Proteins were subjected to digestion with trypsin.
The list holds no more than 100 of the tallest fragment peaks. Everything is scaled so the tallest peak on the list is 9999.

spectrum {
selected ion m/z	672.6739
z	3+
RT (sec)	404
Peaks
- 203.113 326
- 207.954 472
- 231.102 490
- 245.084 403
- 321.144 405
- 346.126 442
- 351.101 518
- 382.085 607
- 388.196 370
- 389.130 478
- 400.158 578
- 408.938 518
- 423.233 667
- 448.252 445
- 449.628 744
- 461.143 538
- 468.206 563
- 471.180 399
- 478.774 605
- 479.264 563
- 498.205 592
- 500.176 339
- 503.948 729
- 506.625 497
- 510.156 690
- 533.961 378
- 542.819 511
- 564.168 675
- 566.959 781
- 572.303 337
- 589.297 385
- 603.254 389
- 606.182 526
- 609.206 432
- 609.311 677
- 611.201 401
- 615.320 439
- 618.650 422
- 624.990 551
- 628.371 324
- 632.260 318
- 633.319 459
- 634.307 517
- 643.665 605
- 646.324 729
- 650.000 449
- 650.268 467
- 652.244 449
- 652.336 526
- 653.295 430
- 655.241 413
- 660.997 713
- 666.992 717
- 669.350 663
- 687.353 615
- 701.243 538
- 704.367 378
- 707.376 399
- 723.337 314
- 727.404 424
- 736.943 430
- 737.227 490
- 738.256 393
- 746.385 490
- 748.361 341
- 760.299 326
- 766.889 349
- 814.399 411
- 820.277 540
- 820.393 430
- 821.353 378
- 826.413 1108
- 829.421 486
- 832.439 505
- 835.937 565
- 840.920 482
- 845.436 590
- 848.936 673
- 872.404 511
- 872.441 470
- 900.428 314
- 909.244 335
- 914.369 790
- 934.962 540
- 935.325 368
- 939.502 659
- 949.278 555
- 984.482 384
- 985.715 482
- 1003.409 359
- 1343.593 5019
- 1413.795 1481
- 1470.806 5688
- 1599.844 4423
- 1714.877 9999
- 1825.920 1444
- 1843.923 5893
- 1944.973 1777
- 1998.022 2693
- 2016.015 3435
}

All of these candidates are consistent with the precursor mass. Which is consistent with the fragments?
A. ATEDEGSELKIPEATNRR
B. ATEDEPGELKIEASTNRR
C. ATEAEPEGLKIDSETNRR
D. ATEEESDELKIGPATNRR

Answer: A

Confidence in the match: secure, 99%
Peak identities: 746.385 y6 | 478.774 y8++ | 542.819 y9++ | 1413.795 y12 | 1470.806 y13 | 1599.844 y14 | 1714.877 y15 | 1843.923 y16 | 1944.973 y17 | 826.413 y7-NH3 | 939.502 y8-NH3 | 727.404 y13-NH3++ | 848.936 y15-H2O++ | 1825.920 y16-H2O | 914.369 b9-H2O | 666.992 parent-NH3+++ | 2016.015 parent | 346.126 internal TED | 389.130 internal DEGS